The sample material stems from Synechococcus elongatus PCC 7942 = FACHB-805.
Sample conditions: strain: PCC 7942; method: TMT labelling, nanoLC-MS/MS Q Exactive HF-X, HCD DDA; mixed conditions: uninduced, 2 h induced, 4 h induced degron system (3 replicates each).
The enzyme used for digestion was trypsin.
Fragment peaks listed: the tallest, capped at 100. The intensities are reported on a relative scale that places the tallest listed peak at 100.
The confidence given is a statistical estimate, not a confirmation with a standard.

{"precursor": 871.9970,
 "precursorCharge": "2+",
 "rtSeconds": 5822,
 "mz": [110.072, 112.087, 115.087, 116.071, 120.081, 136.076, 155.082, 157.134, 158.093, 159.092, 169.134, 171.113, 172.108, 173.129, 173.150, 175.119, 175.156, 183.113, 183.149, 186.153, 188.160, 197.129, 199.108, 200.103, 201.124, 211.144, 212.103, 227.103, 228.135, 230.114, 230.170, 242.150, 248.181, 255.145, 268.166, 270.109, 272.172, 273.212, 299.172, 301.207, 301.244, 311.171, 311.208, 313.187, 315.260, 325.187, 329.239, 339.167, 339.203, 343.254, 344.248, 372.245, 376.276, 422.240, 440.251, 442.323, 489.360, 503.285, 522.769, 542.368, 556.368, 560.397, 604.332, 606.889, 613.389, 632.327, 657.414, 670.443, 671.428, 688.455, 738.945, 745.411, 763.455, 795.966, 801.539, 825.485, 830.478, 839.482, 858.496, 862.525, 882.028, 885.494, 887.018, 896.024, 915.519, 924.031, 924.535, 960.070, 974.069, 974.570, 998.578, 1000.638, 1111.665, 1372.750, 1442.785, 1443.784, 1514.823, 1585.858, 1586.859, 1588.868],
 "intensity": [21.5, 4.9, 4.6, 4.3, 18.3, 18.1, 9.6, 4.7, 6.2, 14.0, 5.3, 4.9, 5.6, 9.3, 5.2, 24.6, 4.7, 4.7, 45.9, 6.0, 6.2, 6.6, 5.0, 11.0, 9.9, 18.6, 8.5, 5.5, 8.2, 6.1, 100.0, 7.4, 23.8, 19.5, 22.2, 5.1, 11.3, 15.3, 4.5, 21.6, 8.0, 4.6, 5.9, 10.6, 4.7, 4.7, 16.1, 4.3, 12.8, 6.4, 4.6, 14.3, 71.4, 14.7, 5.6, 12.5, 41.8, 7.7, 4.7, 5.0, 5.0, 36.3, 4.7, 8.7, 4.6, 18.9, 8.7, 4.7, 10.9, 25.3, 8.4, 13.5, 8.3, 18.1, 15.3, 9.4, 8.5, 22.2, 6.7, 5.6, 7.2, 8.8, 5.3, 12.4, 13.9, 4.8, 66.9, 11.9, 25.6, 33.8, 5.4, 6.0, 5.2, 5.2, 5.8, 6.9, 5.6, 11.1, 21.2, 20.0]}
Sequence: [TMT6plex]-AAMELLGWSIGLPR
Reliability: 0.99
Formula: C77[13C]4H132N19[15N]O20S | Mass error: +2.4 ppm | Bonds covered: 9 of 13 | Protein match: 4-hydroxy-tetrahydrodipicolinate synthase (dapA, Q31M42) | Position in protein: 260-273 | Protein's organism: Synechococcus elongatus | Residues the ladder does not order: W8-L12
Labelled peaks:
112.087	Imm-R-NH3
158.093	y1-NH3
159.092	Imm-W
175.119	y1
230.170	whole tag
255.145	y2-NH3
272.172	y2
273.212	a1
301.207	b1
344.248	a2
372.245	b2
503.285	b3
604.332	a4
632.327	b4
745.411	b5
858.496	b6
885.494	y8
915.519	b7
998.578	y9
1111.665	y10
1442.785	y13
1443.784	y13 iso1
Probably mixed in: [TMT6plex]-VLNGLK[TMT6plex]ETYNSLGVPIGATVQAIQAIK[TMT6plex] (4+, m/z 872.03): y1 376.276, b2 442.323, y2 489.360, b3 556.368, y3 560.397, b4 613.389, y4 688.455, y5 801.539, y7 1000.638